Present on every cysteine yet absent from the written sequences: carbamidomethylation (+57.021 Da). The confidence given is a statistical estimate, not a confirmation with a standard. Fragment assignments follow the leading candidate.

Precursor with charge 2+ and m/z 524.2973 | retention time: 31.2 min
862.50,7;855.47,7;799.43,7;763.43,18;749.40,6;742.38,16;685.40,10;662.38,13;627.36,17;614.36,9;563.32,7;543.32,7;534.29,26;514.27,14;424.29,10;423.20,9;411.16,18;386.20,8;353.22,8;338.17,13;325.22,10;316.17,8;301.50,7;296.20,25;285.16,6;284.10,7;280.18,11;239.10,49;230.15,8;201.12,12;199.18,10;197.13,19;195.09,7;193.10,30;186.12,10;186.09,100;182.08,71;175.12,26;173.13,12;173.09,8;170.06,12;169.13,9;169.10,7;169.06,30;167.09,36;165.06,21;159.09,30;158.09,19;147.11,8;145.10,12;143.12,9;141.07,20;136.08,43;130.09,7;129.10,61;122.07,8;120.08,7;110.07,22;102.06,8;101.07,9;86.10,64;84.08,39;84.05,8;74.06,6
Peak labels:
182.08,y(1)
239.10,y(2)
338.17,y(3)
534.29,y(5)
662.38,y(6)
763.43,y(7)
862.50,y(8)
186.09,b(2)
285.16,b(3)
386.20,b(4)
169.06,b(2)-NH3
158.09,a(2)
296.20,internal PVV
325.22,internal KPV
353.22,internal PVVG
424.29,internal KPVV
74.06,Imm-T
84.08,Imm-K-NH3
136.08,Imm-Y
Assignment: ANVTKPVVGY
Probability correct: 0.99
Modified residues: none
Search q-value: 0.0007
Observed mass: 1046.580 Da
Specificity: one end was not made by the enzyme
Order not fixed by the main ion series: A1-N2, P6-V7

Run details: The analysed material came from Streptomyces peucetius subsp. caesius. The sample was digested using trypsin. Fragmentation was carried out by HCD, with Q Exactive HF as the instrument.